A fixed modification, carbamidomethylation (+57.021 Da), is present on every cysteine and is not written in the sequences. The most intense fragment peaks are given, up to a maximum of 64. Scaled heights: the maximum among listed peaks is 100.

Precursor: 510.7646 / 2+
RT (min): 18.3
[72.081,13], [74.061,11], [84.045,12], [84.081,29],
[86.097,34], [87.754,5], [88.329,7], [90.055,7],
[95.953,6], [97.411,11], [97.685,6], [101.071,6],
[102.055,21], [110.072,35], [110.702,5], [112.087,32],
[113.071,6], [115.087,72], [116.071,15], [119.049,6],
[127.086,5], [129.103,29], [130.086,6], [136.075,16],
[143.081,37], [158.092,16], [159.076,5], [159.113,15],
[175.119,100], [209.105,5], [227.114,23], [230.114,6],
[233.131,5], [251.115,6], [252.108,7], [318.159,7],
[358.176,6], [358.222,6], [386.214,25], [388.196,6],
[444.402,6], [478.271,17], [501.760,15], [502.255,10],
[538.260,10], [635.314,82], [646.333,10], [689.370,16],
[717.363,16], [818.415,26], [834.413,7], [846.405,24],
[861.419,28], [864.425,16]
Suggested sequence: AASRPYAER
Posterior probability: 99%
Modified residues: none | Chemical formula: C43H69N15O14 | Mass error: -0.2 ppm | Share of listed intensity explained: 63% | Backbone bonds with an ion: 7 of 8 | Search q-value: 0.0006 | Observed mass: 1019.515 Da
Marked peaks: 175.12 (y_1), 635.31 (y_5), 115.09 (a_2), 143.08 (b_2), 112.09 (immonium R-NH3), 861.42 (y_7-NH3), 818.42 (a_8), 386.21 (b_4), 846.41 (b_8), 102.06 (immonium E), 158.09 (y_1-NH3), 689.37 (a_7), 717.36 (b_7), 136.08 (immonium Y), 501.76 (p-H2O++), 84.05 (immonium E-H2O), 538.26 (y_4), 502.26 (p-NH3++), 646.33 (b_6), 318.16 (y_5++), 358.18 (y_3-NH3), 230.11 (b_3), 358.22 (a_4), 159.08 (internal AS), 233.13 (b_5-H2O++)

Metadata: Proteolysis was carried out with trypsin. Mass spectrometer: Q Exactive. Fragmentation method: HCD.